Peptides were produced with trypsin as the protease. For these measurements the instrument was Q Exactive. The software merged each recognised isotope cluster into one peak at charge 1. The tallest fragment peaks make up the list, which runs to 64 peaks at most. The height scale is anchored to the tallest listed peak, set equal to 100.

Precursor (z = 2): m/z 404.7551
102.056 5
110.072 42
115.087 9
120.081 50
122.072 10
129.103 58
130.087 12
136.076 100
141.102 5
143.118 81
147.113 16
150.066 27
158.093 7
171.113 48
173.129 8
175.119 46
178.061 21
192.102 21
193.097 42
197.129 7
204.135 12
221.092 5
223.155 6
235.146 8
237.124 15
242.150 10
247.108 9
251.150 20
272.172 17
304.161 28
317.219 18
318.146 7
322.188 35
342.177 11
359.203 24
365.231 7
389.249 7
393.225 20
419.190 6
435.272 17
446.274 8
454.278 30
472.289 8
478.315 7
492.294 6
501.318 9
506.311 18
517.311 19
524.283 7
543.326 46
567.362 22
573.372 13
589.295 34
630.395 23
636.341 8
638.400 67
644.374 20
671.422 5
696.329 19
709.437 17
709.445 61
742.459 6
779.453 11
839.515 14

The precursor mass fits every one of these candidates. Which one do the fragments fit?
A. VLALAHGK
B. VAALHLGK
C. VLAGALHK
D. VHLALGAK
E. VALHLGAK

B fits best. Match counts for b and y ions: 3 for A, 10 for B, 2 for C, 2 for D and 4 for E.

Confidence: near certain, 99%
Fragment ions:
110.072 → imm. H
129.103 → y1-H2O
130.087 → y1-NH3
143.118 → a2
147.113 → y1
171.113 → b2
204.135 → y2
242.150 → b3
317.219 → y3
322.188 → internal ALH
393.225 → internal AALH
435.272 → internal ALHL
454.278 → y4
492.294 → b5
567.362 → y5
638.400 → y6
709.437 → y7